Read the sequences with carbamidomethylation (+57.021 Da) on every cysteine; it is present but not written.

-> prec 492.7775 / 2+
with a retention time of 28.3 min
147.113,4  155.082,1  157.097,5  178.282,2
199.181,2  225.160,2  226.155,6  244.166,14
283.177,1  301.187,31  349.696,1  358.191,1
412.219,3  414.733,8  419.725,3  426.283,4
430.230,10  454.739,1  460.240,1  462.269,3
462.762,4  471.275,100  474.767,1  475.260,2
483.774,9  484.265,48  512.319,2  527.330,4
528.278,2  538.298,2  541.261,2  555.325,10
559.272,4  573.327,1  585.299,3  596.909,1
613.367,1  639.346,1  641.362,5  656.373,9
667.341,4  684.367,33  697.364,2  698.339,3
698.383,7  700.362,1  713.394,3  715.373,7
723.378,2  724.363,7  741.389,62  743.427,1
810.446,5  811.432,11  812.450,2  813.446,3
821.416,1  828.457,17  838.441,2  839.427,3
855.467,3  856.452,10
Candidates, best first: {"[Carbamyl]-ILREEGPK": "90%"}
Mass error: +0.5 ppm | Backbone bonds with an ion: 7 of 7 | Residues whose order the peaks leave open: none
Interpreted peaks:
y1: 147.113
y2: 244.166
y3: 301.187
y4: 430.230
y5: 559.272
y6: 715.373
y6++: 358.191
y7: 828.457
y7++: 414.733
b1: 157.097
b3: 426.283
b4: 555.325
b5: 684.367
b6: 741.389
b7: 838.441
b7++: 419.725
y2-H2O: 226.155
y3-H2O: 283.177
y4-H2O: 412.219
y5-H2O: 541.261
y6-H2O: 697.364
y7-H2O: 810.446
y7-NH3: 811.432
b4-NH3: 538.298
b5-NH3: 667.341
b6-H2O: 723.378
b6-NH3: 724.363
b7-NH3: 821.416
a4: 527.330
a5: 656.373
a6: 713.394
p-H2O++: 483.774
p-NH3++: 484.265
internal GP: 155.082
internal LREE: 528.278

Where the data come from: The study's record names Homo sapiens and Mus musculus. Recorded for this sample: genotype: JMJD5 catalytically dead mutant. Digestion of the proteins employed trypsin. Instrument used: Orbitrap Fusion Lumos. Fragmentation used: HCD.